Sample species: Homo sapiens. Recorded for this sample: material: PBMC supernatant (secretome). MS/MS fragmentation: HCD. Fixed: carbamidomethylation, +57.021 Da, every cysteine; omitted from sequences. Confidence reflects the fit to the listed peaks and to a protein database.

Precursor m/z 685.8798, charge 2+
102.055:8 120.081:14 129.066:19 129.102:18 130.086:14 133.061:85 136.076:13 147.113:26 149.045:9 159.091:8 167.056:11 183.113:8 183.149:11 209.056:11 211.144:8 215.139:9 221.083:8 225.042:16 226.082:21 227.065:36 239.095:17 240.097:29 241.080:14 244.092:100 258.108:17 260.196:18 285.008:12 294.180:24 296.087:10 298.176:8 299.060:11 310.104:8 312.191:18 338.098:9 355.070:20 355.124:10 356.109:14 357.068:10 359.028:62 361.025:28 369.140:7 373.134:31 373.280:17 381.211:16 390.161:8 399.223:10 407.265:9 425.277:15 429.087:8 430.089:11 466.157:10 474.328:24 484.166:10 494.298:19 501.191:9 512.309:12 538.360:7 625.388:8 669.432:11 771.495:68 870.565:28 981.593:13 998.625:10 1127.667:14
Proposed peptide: N(deam)QEQVSPLTLLK [uncertain, 60%] or NQ(deam)EQVSPLTLLK [outside chance, 35%]
Too few site-determining ions to place the modification firmly.
Protein: Alpha-2-antiplasmin (SERPINF2, P08697) | Precursor neutral mass: 1369.745 Da
Explained peaks for the leading candidate: imm E (102.055), y1-H2O (129.102), y1-NH3 (130.086), y1 (147.113), b2-H2O (226.082), b2-NH3 (227.065), b2 (244.092), y2 (260.196), internal PLT-H2O (294.180), internal SPL (298.176), internal PLT (312.191), b3-H2O (355.124), b3-NH3 (356.109), b3 (373.134), y3 (373.280), internal SPLT (399.223), internal PLTL (425.277), y4 (474.328), b4-NH3 (484.166), b4 (501.191), internal PLTLL (538.360), y7 (771.495), y8 (870.565), y9-NH3 (981.593), y9 (998.625), y10 (1127.667)